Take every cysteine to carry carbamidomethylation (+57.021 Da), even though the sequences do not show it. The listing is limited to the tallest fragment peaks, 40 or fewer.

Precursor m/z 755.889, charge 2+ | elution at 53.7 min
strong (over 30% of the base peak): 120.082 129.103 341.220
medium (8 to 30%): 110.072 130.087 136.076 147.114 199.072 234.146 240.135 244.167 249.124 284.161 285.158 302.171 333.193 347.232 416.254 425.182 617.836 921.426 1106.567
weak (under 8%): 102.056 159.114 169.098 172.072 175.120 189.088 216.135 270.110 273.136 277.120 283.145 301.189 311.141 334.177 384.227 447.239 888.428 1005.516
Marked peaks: 147.114 (y1), 234.146 (y2), 347.232 (y3), 1005.516 (y9), 1106.567 (y10), 617.836 (y11++), 277.120 (b2), 129.103 (y1-H2O), 130.087 (y1-NH3), 216.135 (y2-H2O), 249.124 (a2), 102.056 (Imm-E), 120.082 (Imm-F)
Sequences that fit:
#1 FEKTDETAEILSK (near certain, 99%)
Molecular formula: C66H107N15O25
Cleavages seen: 6 of 12
Source protein: Acyl-coenzyme A oxidase (POX1-3, Q5AJD9)
Observed mass: 1509.763 Da

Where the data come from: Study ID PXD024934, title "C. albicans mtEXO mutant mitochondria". The sample was sourced from Candida albicans. The sample: material: isolated mitochondria; extract: FASP trypsin digest. Digest: trypsin. The measurements used LTQ Orbitrap Elite as the mass spectrometer and HCD for fragmentation.